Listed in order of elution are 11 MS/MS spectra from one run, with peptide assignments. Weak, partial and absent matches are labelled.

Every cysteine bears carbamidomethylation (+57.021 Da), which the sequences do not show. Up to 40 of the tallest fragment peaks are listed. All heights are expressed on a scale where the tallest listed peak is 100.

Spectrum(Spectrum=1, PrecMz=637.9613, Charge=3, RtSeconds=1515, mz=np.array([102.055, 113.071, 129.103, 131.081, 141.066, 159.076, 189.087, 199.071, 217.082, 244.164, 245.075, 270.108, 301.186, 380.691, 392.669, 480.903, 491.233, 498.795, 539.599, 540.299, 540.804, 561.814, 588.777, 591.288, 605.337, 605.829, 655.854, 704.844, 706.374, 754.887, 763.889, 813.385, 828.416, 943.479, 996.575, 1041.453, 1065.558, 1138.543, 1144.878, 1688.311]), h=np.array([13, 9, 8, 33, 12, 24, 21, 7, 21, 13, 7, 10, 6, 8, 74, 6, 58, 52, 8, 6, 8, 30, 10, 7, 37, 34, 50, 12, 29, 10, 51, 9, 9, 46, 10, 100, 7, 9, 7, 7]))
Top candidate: ASEDTTSGS(+79.97)PPKKSSAGPK - fairly confident, 95%
PTMs: phosphorylation on S9 | Formula: C75H127N22O34P | Protein: Apoptosis inhibitor 5 (API5, Q9BZZ5) | Organism: Homo sapiens
Explained peaks: 498.795 (y10^2+); 763.889 (y16-H3PO4^2+); 655.854 (y14-H3PO4^2+); 605.337 (y13-H3PO4^2+); 131.081 (a2); 561.814 (y12-H3PO4^2+); 706.374 (y15-H3PO4^2+); 159.076 (b2); 189.087 (internal-TS); 217.082 (internal-SE); 102.055 (Imm-E); 244.164 (y2); 141.066 (b2-H2O); 704.844 (y14^2+); 996.575 (y10); 270.108 (b3-H2O); 828.416 (y17-H3PO4^2+); 129.103 (y1-H2O); 245.075 (internal-ED); 199.071 (internal-SE-H2O); 301.186 (y3)

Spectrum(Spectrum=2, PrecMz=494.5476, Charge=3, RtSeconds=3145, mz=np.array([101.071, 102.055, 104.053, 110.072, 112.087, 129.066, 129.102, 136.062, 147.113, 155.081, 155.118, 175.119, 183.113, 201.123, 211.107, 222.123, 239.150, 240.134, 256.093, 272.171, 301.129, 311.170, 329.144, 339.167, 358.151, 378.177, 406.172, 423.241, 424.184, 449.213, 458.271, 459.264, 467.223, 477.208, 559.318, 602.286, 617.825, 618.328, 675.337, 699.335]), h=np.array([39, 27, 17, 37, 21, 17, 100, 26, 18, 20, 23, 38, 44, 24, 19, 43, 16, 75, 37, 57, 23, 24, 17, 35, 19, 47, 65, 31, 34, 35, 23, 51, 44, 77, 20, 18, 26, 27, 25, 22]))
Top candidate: EVQAEQPSSSS(+79.97)PR - doubtful, 30%; or EVQAEQPSS(+79.97)SSPR - doubtful, 25%; or EVQAEQPSSS(+79.97)SPR - doubtful, 20%; or EVQAEQPS(+79.97)SSSPR - doubtful, 15%
Too few site-determining ions to place the modification firmly.
Protein: RNA-binding motif protein, X-linked 2 (RBMX2, Q9Y388) | Organism: Homo sapiens
Explained peaks (best match): 272.171 (y2); 101.071 (Imm-Q); 175.119 (y1); 339.167 (b3-H2O); 102.055 (a1); 201.123 (a2); 699.335 (y7-H3PO4); 112.087 (Imm-R-NH3); 211.107 (b2-H2O); 602.286 (y6-H3PO4)

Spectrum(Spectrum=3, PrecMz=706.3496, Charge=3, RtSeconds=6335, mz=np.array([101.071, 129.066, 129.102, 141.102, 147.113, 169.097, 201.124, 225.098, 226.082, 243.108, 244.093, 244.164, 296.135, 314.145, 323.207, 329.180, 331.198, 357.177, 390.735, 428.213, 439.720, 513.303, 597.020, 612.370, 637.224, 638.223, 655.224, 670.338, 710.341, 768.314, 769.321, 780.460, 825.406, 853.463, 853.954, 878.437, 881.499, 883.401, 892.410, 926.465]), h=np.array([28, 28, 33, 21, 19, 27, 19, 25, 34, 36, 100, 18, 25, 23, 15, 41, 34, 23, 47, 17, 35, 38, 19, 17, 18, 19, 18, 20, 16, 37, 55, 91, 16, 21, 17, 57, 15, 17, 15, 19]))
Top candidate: QNAPPKGTDTQTPAVLS(+79.97)PSK - fairly confident, 90%
PTMs: phosphorylation on S17 | Formula: C87H146N25O34P | Protein: 28S rRNA (cytosine(4447)-C(5))-methyltransferase (NOP2, P46087) | Organism: Homo sapiens
Explained peaks: 780.460 (y8-H3PO4); 878.437 (y8); 390.735 (y8-H3PO4^2+); 513.303 (y5-H3PO4); 243.108 (b2); 439.720 (y8^2+); 331.198 (y3); 226.082 (b2-NH3); 129.102 (y1-H2O); 101.071 (a1); 169.097 (internal-AP); 225.098 (b2-H2O); 296.135 (b3-H2O); 314.145 (b3); 141.102 (internal-AP-CO); 853.463 (y17-H3PO4^2+); 147.113 (y1); 612.370 (y6-H3PO4); 428.213 (internal-TQTP); 710.341 (y6); 881.499 (y9-H3PO4); 892.410 (b9-NH3); 323.207 (internal-PPK)

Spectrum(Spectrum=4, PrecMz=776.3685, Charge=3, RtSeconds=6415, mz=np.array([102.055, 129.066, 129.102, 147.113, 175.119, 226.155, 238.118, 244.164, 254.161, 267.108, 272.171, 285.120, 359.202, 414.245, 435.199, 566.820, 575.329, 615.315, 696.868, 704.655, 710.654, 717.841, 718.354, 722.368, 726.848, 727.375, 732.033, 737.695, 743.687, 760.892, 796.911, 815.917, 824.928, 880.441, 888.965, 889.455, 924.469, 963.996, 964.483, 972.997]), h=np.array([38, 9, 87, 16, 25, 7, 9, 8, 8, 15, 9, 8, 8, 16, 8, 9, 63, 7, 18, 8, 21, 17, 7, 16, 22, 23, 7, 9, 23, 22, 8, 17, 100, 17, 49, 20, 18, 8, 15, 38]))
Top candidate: AGSS(+79.97)PAQGAQNEPPRLNASPAAR - leaning, 70%; or AGS(+79.97)SPAQGAQNEPPRLNASPAAR - doubtful, 15%
Too few site-determining ions to place the modification firmly.
Protein: Transcription factor 20 (TCF20, Q9UGU0) | Organism: Homo sapiens
Explained peaks (best match): 824.928 (y16^2+); 575.329 (y11^2+); 888.965 (y17^2+); 102.055 (Imm-E); 972.997 (y19^2+); 175.119 (y1); 760.892 (y14^2+); 924.469 (y18^2+); 696.868 (y13^2+); 815.917 (y16-H2O^2+); 880.441 (y17-NH3^2+); 414.245 (y4); 964.483 (y19-NH3^2+); 129.066 (b2); 566.820 (y11-NH3^2+); 254.161 (internal-PR); 285.120 (b4-H3PO4); 963.996 (y19-H2O^2+)

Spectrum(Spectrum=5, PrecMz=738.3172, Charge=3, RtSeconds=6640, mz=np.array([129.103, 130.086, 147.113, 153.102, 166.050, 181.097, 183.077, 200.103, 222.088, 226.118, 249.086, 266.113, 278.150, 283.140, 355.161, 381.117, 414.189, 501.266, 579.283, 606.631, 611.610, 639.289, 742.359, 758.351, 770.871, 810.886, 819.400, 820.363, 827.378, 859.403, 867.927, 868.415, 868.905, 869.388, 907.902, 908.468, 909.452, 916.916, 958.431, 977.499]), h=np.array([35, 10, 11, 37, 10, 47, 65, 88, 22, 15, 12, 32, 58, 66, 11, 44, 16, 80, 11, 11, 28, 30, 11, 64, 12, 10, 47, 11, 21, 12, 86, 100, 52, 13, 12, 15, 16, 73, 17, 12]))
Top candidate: AQT(+79.97)PPGPSLSGSKS(+79.97)PCPQEK - leaning, 80%; or other - doubtful, 20%
Explained peaks: 200.103 (b2); 867.927 (y17-H3PO4^2+); 501.266 (y4); 916.916 (y17^2+); 283.140 (b3-H3PO4); 183.077 (b2-NH3); 758.351 (y6); 819.400 (y16-H3PO4^2+); 381.117 (b3); 129.103 (y1-H2O); 611.610 (y17^3+); 827.378 (y7-H3PO4); 958.431 (y18-H3PO4^2+); 414.189 (y7-H3PO4^2+); 226.118 (internal-PQ); 770.871 (y15-H3PO4^2+); 907.902 (y17-H2O^2+); 147.113 (y1); 742.359 (y14-H3PO4^2+); 355.161 (internal-PQE); 130.086 (y1-NH3)

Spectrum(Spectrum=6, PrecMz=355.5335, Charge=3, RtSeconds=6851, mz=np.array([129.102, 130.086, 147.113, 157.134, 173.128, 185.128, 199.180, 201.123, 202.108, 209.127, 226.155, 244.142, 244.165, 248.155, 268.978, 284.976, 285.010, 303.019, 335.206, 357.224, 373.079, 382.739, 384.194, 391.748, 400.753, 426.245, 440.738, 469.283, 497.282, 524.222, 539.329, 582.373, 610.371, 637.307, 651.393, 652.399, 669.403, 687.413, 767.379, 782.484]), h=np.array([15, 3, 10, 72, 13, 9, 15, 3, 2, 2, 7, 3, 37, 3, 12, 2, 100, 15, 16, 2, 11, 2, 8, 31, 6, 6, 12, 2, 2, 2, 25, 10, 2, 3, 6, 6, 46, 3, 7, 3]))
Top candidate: ALLSLRS(+79.97)PK - confident, 98%
PTMs: phosphorylation on S7 | Formula: C44H82N13O15P | Protein: Melanoma-associated antigen D2 (MAGED2, Q9UNF1) | Organism: Homo sapiens
Explained peaks: 157.134 (a2); 669.403 (y6-H3PO4); 244.165 (y2); 391.748 (y7-H3PO4^2+); 335.206 (y6-H3PO4^2+); 129.102 (y1-H2O); 173.128 (internal-LS-CO); 440.738 (y7^2+); 582.373 (y5-H3PO4); 147.113 (y1); 185.128 (b2); 384.194 (y6^2+); 226.155 (y2-H2O); 767.379 (y6); 201.123 (internal-LS); 130.086 (y1-NH3); 782.484 (y7-H3PO4); 469.283 (y4-H3PO4); 524.222 (internal-SLRS(+79.97)); 497.282 (y8^2+); 357.224 (internal-SLR)

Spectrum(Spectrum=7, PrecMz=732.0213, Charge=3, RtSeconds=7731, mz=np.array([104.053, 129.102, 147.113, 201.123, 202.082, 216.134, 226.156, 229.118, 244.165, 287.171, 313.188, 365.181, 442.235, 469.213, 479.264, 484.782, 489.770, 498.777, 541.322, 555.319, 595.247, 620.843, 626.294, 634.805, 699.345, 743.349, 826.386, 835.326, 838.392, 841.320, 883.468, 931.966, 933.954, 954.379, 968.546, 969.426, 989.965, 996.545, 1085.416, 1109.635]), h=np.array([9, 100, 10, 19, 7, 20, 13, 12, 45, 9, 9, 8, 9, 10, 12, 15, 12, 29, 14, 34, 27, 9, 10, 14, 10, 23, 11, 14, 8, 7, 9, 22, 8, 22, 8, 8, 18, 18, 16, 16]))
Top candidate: SKSERPPTILMTEEPSS(+79.97)PK - fairly confident, 95%
PTMs: phosphorylation on S17 | Formula: C90H153N24O35PS | Protein: F-actin-uncapping protein LRRC16A (CARMIL1, Q5VZK9) | Organism: Homo sapiens
Explained peaks: 129.102 (y1-H2O); 244.165 (y2); 555.319 (b10^2+); 498.777 (b9^2+); 595.247 (y5); 954.379 (y8); 216.134 (b2); 989.965 (y17^2+); 996.545 (b9); 1109.635 (b10); 1085.416 (y9); 835.326 (y7-H2O); 226.156 (y2-H2O); 489.770 (b9-H2O^2+); 147.113 (y1); 620.843 (b11^2+); 104.053 (Imm-M); 883.468 (b8); 442.235 (b8^2+); 313.188 (y3-H3PO4); 968.546 (a9)

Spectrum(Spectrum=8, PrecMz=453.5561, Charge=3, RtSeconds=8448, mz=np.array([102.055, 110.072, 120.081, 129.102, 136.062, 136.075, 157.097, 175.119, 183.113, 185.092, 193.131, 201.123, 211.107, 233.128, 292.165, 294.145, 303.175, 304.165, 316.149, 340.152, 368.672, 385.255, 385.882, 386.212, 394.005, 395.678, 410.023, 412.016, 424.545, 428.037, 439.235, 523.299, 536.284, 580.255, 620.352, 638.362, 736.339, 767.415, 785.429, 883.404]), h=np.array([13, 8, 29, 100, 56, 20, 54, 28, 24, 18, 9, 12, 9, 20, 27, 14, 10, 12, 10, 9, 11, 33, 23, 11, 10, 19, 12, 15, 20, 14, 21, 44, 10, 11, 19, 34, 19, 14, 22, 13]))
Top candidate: SPYKFPSS(+79.97)PLR - leaning, 80%; or SPYKFPS(+79.97)SPLR - doubtful, 20%
Too few site-determining ions to place the modification firmly.
Protein: Retinoblastoma-associated protein (RB1, P06400) | Organism: Homo sapiens
Explained peaks (best match): 157.097 (a2); 638.362 (y6-H3PO4); 385.255 (y3); 120.081 (Imm-F); 175.119 (y1); 785.429 (y7-H3PO4); 439.235 (internal-YKF); 424.545 (y10^3+); 136.075 (Imm-Y); 736.339 (y6); 185.092 (b2); 883.404 (y7); 368.672 (y6^2+); 536.284 (internal-PYKF); 193.131 (y3^2+)

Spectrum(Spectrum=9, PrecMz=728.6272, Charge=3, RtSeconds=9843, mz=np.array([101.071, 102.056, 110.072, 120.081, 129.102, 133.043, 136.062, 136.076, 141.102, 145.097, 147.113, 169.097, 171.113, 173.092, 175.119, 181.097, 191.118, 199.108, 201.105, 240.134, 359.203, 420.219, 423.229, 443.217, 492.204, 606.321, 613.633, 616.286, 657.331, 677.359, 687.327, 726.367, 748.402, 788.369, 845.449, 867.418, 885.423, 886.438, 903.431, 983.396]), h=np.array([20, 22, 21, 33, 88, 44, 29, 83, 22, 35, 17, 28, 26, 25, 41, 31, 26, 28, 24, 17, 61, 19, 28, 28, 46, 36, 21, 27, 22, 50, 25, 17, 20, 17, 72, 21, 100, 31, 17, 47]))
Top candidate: TASDTDSSYCIPTAGMS(+79.97)PSR - fairly confident, 90%
PTMs: phosphorylation on S17 | Formula: C84H135N24O38PS2 | Protein: GRB2-associated-binding protein 1 (GAB1, Q13480) | Organism: Homo sapiens
Explained peaks: 885.423 (y9-H3PO4); 136.076 (Imm-Y); 359.203 (y3); 983.396 (y9); 492.204 (y9^2+); 133.043 (Imm-C(cam)); 175.119 (y1); 145.097 (a2); 443.217 (y9-H3PO4^2+); 616.286 (y6-H3PO4); 687.327 (y7-H3PO4); 173.092 (b2); 788.369 (y8-H3PO4)

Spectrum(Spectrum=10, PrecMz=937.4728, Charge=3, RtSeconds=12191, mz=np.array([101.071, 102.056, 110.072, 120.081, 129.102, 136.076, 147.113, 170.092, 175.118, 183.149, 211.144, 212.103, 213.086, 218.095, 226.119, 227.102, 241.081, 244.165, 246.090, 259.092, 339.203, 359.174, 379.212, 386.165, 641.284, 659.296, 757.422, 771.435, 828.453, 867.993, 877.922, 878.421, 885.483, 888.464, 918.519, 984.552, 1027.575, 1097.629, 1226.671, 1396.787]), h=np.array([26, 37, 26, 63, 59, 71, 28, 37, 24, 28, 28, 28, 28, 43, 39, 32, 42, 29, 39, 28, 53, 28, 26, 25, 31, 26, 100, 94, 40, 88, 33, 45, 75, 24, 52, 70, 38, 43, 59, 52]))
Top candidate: SSGTAS(+79.97)SVAFTPLQGLEIVNPQAAEKK - doubtful, 25%; or S(+79.97)SGTASSVAFTPLQGLEIVNPQAAEKK - doubtful, 15%; or SSGT(+79.97)ASSVAFTPLQGLEIVNPQAAEKK - doubtful, 15%; or SS(+79.97)GTASSVAFTPLQGLEIVNPQAAEKK - doubtful, 15%; or other - doubtful, 30%
Too few site-determining ions to place the modification firmly.
Explained peaks (best match): 771.435 (y7); 867.993 (y16^2+); 885.483 (y8); 984.552 (y9); 120.081 (Imm-F); 1226.671 (y11); 129.102 (y1-H2O); 339.203 (internal-PLQ); 918.519 (y17^2+); 1396.787 (y13); 1097.629 (y10); 226.119 (internal-PQ); 1027.575 (y19^2+); 102.056 (Imm-E); 212.103 (internal-NP); 147.113 (y1); 211.144 (internal-PL); 183.149 (internal-PL-CO); 101.071 (Imm-Q); 659.296 (b8-H3PO4); 386.165 (b5-H2O)

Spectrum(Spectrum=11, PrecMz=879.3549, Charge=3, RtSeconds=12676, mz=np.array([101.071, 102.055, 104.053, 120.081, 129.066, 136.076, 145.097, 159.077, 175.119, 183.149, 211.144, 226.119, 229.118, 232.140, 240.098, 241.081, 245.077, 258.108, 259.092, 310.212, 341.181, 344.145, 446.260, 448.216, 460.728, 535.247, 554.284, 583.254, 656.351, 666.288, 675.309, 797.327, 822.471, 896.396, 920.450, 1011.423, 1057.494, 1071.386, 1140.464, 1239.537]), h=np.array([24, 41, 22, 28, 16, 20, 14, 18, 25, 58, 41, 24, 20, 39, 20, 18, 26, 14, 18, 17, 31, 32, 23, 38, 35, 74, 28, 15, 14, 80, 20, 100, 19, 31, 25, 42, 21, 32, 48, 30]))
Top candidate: GTS(+79.97)LMEDDEEPIVEDVMMSSEGR - fairly confident, 90%; or GT(+79.97)SLMEDDEEPIVEDVMMSSEGR - doubtful, 5%
Too few site-determining ions to place the modification firmly.
PTMs: phosphorylation on S3 | Formula: C102H167N26O47PS3 | Protein: Cohesin subunit SA-2 (STAG2, Q8N3U4) | Organism: Homo sapiens
Explained peaks (best match): 797.327 (y7); 666.288 (y6); 535.247 (y5); 183.149 (internal-PI-CO); 1140.464 (y10); 1011.423 (y9); 211.144 (internal-PI); 102.055 (Imm-E); 232.140 (y2); 448.216 (y4); 344.145 (internal-VED); 896.396 (y8); 341.181 (b4-H3PO4); 1239.537 (y11); 554.284 (internal-PIVED); 245.077 (internal-ED); 175.119 (y1); 104.053 (Imm-M); 229.118 (internal-VE); 259.092 (internal-EE); 241.081 (internal-EE-H2O); 159.077 (b2); 310.212 (internal-PIV)

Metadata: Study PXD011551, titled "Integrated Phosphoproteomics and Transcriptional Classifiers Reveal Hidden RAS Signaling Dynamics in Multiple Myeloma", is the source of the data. Organism: Homo sapiens. Experimental condition: health: multiple myeloma; strain: AMO-1; extract: phosphopeptide enrichment (Fe3+-IMAC). Enzyme used for proteolysis: trypsin. Measured on Q Exactive Plus (HCD).